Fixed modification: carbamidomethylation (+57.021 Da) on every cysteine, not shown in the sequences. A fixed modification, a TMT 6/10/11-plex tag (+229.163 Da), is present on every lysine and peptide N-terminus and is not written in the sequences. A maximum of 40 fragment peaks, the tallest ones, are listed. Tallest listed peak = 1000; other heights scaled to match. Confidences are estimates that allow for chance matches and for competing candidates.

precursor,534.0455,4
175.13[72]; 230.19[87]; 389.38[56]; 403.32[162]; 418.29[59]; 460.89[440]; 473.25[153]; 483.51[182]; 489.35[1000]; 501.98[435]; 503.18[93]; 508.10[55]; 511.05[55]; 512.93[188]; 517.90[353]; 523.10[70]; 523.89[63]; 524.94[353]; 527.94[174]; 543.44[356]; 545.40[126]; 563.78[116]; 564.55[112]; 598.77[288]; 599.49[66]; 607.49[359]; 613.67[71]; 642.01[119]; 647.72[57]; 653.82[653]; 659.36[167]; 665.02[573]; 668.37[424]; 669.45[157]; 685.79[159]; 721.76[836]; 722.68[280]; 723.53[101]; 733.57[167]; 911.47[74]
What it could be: {"STIHHDQPMKPLDR": "99%"}
PTMs: only the fixed ones
Chemical formula: C87[13C]8H155N25[15N]2O26S
Error: -1.8 ppm
Cleavage: one end was not made by the enzyme
Order taken from the database: S1-T2, I3-H4, P8-K10, L12-D13
Peak annotations: y1 (175.13), y3 (403.32), b2 (418.29), b6++ (460.89), y10+++ (489.35), b7++ (524.94), y7++ (543.44), b10+++ (545.40), y8++ (607.49), b13+++ (653.82), y9++ (665.02), b4 (668.37), b4 13C (669.45), y10++ (733.57)

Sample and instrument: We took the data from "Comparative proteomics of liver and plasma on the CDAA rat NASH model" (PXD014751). The sample originates from Rattus norvegicus. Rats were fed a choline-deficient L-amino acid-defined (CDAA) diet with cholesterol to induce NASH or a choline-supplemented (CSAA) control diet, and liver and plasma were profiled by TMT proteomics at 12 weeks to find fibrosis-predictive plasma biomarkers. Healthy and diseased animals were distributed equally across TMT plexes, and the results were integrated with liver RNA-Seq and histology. Sample details: strain: Han Wistar (RjHan:WI); time: 12 weeks on diet; diet: CDAA and CSAA animals mixed in one TMT plex. For digestion, trypsin was used. Instrument and fragmentation method: Orbitrap Fusion Lumos, CID. Low-resolution MS/MS; allow 0.5 m/z on fragment masses.